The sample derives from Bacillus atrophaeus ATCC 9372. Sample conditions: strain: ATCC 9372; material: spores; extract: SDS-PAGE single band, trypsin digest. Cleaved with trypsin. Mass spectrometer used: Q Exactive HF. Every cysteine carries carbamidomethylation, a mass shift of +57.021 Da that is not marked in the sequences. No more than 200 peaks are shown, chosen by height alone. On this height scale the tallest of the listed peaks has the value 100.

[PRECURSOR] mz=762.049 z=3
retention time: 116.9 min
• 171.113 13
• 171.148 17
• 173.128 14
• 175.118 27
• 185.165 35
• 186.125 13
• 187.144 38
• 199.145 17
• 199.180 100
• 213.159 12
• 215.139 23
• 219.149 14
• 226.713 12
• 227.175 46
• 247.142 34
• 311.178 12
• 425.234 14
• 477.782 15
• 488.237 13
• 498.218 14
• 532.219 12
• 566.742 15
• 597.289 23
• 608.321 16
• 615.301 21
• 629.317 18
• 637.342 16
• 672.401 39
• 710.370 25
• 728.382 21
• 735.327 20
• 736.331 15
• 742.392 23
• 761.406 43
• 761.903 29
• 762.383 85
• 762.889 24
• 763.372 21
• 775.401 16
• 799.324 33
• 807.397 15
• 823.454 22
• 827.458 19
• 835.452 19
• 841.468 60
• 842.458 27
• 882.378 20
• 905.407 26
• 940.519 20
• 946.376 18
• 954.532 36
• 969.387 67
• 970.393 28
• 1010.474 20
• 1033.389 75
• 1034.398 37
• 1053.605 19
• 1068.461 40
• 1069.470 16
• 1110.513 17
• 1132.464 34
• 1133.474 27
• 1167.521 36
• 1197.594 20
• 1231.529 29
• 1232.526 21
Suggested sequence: ILSEEGLVIVVVSM(+15.99)DM(+15.99)NEFK [0.90]
Modifications: oxidation on M14 and oxidation on M16 | Formula: C100H166N22O34S2 | Intensity explained: 41% | Protein's organism: Bacillus atrophaeus | Neutral mass: 2283.125 Da | Order not shown by the fragments: S3-G6, D15-K20
Peak labels: 199.180 (a2) | 1033.389 (y8) | 841.468 (b8) | 227.175 (b2) | 1068.461 (y9-CH4SO) | 1034.398 (y8 13C) | 954.532 (b9) | 1132.464 (y9) | 799.324 (y6) | 1231.529 (y10) | 1133.474 (y9 13C) | 742.392 (b7) | 823.454 (b8-H2O) | 1232.526 (y10 13C) | 735.327 (y6-CH4SO) | 1053.605 (b10) | 629.317 (b6) | 946.376 (y7) | 1069.470 (y9-CH4SO 13C) | 736.331 (y6-CH4SO 13C) | 566.742 (y9++) | 425.234 (b4-H2O)